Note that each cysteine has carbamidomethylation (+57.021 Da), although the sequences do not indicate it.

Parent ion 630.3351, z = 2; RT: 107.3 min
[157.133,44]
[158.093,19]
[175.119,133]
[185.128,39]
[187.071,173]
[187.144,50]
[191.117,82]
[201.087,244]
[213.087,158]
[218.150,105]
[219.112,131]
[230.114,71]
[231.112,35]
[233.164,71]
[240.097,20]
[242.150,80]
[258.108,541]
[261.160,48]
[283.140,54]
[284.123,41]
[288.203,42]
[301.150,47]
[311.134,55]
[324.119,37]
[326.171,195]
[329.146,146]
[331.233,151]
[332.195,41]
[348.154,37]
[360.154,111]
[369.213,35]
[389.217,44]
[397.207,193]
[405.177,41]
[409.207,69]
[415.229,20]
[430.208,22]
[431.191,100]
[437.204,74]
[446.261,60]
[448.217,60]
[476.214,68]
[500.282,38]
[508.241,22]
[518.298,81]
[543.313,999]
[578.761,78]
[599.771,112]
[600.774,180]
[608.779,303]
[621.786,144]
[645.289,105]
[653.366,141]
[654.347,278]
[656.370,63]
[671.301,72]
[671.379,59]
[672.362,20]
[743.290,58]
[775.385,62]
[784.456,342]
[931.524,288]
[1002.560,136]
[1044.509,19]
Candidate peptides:
1. AGEAFLQPDLAK (confidence 0.99)
PTMs: none
Precursor mass error: -0.1 ppm
Intensity explained: 70%
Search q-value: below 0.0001
From protein: Glutathione hydrolase proenzyme (ggt, Q9I406)
Protein positions: 193-204
Assignments: y2 at 218.15, y3 at 331.23, y4 at 446.26, y5 at 543.31, y6 at 671.38, y7 at 784.46, y8 at 931.52, y9 at 1002.56, b3 at 258.11, b4 at 329.15, b5 at 476.21, y6-H2O at 653.37, y6-NH3 at 654.35, b3-H2O at 240.10, b4-H2O at 311.13, a3 at 230.11, a4 at 301.15, a5 at 448.22, int LA-CO at 157.13, int LA at 185.13, int GE at 187.07, int AF-CO at 191.12, int EA at 201.09, int PD at 213.09, int AF at 219.11, int FL-CO at 233.16, int LQ at 242.15, int FL at 261.16, int PDL at 326.17, int AFL at 332.20, int EAF at 348.15, int FLQ at 389.22, int PDLA at 397.21, int GEAF at 405.18

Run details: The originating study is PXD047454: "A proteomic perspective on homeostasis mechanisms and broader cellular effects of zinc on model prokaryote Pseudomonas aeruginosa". Species of origin: Pseudomonas aeruginosa PAO1. Recorded for this sample: material: cells; medium: M9 minimal medium; time: 16 h (mid-log phase). Peptides were generated by digestion with trypsin. The spectra were recorded on Q Exactive.